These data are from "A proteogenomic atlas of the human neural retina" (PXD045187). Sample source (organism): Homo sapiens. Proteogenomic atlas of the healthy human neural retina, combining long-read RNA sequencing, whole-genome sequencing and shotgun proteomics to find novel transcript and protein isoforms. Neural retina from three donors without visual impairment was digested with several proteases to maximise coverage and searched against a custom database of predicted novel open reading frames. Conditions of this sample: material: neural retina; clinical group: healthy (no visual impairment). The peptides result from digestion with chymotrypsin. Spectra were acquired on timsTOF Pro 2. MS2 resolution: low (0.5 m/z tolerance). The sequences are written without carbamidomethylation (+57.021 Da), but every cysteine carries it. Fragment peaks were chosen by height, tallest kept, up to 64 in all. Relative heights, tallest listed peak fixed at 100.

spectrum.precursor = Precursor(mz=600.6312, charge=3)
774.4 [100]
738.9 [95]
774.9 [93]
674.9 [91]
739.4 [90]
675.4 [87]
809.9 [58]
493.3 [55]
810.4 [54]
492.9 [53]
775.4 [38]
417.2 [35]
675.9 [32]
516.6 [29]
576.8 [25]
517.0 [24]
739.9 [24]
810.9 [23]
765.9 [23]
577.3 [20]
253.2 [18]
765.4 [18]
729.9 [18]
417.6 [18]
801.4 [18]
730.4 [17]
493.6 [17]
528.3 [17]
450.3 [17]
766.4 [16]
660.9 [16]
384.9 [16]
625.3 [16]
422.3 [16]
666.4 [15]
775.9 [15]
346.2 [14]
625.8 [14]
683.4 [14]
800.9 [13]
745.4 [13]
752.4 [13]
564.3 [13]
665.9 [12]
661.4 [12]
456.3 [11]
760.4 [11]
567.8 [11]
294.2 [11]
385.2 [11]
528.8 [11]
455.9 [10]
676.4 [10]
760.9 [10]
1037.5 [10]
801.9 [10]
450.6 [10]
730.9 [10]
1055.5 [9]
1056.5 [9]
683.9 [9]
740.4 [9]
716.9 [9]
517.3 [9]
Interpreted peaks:
253.2	y2 +AY
745.4	y7
346.2	b3 +AHH
493.3	b4 +F
1055.5	b9
528.3	b9^2+
576.8	b10^2+ +P
625.3	b11^2+ +P
417.2	b11^3+
674.9	b12^2+ +V
738.9	b13^2+ +Q
774.4	b14^2+ +A
809.9	b15^2+ +A
661.4	b6-NH3
Suggested sequence: AHHFGKEFTPPVQAAY
Posterior probability: 99%
Mods: none; Chemical formula: C85H118N22O22; Theoretical neutral mass: 1798.8791 Da; Share of listed intensity explained: 34%; Bond coverage: 9 of 15; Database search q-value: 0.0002; Protein's organism: Homo sapiens; Order not fixed by the main ion series: A1-H3, G5-T9